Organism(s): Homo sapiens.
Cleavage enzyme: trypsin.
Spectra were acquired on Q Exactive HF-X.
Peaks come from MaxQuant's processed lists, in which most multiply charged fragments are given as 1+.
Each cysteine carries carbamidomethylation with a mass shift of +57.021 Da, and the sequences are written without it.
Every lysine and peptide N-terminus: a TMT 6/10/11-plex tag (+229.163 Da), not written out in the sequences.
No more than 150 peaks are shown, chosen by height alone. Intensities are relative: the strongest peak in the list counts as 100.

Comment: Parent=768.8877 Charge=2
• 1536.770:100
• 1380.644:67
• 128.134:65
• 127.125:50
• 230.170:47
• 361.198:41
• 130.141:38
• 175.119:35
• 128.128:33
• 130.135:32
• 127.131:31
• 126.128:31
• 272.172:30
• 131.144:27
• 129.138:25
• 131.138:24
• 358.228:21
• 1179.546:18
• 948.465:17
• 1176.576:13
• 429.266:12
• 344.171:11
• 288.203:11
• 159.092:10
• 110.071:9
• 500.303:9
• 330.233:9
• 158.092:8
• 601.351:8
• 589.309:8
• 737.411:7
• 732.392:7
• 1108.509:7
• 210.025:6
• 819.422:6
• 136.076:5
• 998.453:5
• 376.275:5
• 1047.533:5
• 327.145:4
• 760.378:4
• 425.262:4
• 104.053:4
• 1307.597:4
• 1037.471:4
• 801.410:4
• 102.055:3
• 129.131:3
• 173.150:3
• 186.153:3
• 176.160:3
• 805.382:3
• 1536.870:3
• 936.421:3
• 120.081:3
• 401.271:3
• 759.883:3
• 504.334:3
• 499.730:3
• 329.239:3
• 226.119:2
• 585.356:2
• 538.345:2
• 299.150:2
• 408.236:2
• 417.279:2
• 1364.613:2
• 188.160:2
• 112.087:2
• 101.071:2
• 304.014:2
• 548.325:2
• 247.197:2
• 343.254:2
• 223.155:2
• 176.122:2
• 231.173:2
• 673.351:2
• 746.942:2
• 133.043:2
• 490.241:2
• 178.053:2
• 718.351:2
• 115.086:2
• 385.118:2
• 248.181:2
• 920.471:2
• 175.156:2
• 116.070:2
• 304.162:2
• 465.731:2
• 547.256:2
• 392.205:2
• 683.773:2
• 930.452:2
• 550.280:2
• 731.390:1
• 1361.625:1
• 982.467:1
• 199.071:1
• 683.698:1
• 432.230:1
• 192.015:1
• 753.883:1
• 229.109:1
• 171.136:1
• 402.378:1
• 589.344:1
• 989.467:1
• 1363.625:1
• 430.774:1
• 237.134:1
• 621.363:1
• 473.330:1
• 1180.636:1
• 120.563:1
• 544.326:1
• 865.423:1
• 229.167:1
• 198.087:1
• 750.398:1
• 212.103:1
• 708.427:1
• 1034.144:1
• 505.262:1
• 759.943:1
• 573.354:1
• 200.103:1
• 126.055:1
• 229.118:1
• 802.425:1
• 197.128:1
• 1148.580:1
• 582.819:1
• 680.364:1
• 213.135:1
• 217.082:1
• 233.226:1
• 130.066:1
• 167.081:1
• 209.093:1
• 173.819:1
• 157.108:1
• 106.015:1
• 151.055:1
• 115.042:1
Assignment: QAATMSEVEWR
ID confidence: 99%
Lower-ranked matches: none close
Share of listed intensity explained: 74% | Backbone bonds with an ion: 10 of 10 | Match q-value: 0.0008 | Neutral mass: 1535.761 Da
Ions assigned: 175.12 y1 | 361.20 y2 | 490.24 y3 | 589.31 y4 | 718.35 y5 | 805.38 y6 | 936.42 y7 | 1037.47 y8 | 1108.51 y9 | 1179.55 y10 | 358.23 b1 | 429.27 b2 | 500.30 b3 | 601.35 b4 | 732.39 b5 | 819.42 b6 | 948.47 b7 | 1047.53 b8 | 1176.58 b9 | 157.11 y1-H2O | 158.09 y1-NH3 | 344.17 y2-NH3 | 801.41 b6-H2O | 930.45 b7-H2O | 330.23 a1 | 401.27 a2 | 573.35 a4 | 920.47 a7 | 1148.58 a9 | 759.88 precursor-H2O 2+ | 760.38 precursor-NH3 2+ | 1536.77 precursor | 101.07 immonium Q | 102.06 immonium E | 104.05 immonium M | 112.09 immonium R-NH3 | 159.09 immonium W | 230.17 cleaved tag | 126.13 reporter ion | 127.13 reporter ion | 127.13 reporter ion | 128.13 reporter ion | 128.13 reporter ion | 129.13 reporter ion | 129.14 reporter ion | 130.14 reporter ion | 130.14 reporter ion | 131.14 reporter ion | 131.14 reporter ion | 176.12 y1 iso1 | 231.17 cleaved tag iso1